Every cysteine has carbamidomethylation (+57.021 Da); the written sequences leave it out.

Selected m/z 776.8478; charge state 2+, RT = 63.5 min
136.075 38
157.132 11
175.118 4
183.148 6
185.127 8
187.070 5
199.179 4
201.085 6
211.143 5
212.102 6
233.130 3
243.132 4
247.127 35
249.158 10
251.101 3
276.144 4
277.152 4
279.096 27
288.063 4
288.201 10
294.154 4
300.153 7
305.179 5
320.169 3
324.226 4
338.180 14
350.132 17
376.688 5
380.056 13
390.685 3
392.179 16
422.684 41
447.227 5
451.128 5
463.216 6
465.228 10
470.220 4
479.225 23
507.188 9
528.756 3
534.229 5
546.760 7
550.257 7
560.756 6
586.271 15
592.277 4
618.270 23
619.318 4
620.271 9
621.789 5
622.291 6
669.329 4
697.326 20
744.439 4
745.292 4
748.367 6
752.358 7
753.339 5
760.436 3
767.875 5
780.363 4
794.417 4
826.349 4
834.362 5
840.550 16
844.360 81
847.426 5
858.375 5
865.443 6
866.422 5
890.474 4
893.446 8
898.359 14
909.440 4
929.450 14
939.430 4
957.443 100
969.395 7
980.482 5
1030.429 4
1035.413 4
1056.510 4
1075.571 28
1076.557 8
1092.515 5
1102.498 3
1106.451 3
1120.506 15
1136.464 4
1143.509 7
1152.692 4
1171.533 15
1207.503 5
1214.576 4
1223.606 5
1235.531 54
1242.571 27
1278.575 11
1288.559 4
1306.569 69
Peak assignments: none
Proposed peptide: unassigned

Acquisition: Digested with trypsin. The fragmentation method was HCD, and the measurements were made on Orbitrap Fusion Lumos.